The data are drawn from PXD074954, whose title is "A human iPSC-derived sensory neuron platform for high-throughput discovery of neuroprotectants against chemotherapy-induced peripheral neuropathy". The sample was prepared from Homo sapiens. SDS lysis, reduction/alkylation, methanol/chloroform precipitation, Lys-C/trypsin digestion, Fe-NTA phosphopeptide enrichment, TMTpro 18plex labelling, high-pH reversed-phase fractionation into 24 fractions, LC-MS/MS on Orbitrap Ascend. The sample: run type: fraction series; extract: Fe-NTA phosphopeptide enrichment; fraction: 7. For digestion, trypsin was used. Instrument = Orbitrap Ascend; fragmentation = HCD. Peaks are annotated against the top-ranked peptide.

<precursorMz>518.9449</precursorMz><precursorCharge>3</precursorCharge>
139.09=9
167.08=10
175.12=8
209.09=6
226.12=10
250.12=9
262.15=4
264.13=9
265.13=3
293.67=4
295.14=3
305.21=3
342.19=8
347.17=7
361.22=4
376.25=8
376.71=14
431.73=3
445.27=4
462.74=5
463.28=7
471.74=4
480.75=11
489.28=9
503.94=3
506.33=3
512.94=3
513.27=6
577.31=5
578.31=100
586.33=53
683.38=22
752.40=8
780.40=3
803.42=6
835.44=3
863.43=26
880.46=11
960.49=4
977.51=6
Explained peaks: 139.09 -> internal-S(-18.01)P-28, 167.08 -> internal-S(-18.01)P, 175.12 -> y1, 226.12 -> internal-PQ, 262.15 -> y2, 264.13 -> internal-S(-18.01)PP, 293.67 -> y5^2, 295.14 -> internal-PQS(-18.01), 305.21 -> whole tag, 342.19 -> y6^2, 361.22 -> y3, 376.25 -> b1, 376.71 -> y7^2, 431.73 -> y8-18^2, 445.27 -> b2-18, 463.28 -> b2, 480.75 -> y9-17^2, 489.28 -> y4, 512.94 -> precursor-18^3, 513.27 -> precursor-17^3, 578.31 -> b3, 586.33 -> y5, 683.38 -> y6, 752.40 -> y7, 803.42 -> b5, 863.43 -> y8-17, 880.46 -> y8, 960.49 -> y9-17, 977.51 -> y9
Putative IDs: {"(+304.21)-ASDPQS(-18.01)PPQVSR": "90%"}
Modified residues: a TMTpro tag on the N-terminus and dehydration on S6
Formula: C60[13C]7H108N18[15N]2O22
Calculated monoisotopic mass: 1553.8123 Da
Precursor error: +0.4 ppm
Share of listed intensity explained: 88%
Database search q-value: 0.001
From protein: Serine/threonine-protein kinase TAO1 (TAOK1, Q7L7X3)
Residues: 416-427
Neutral mass: 1553.813 Da
Order not shown by the fragments: none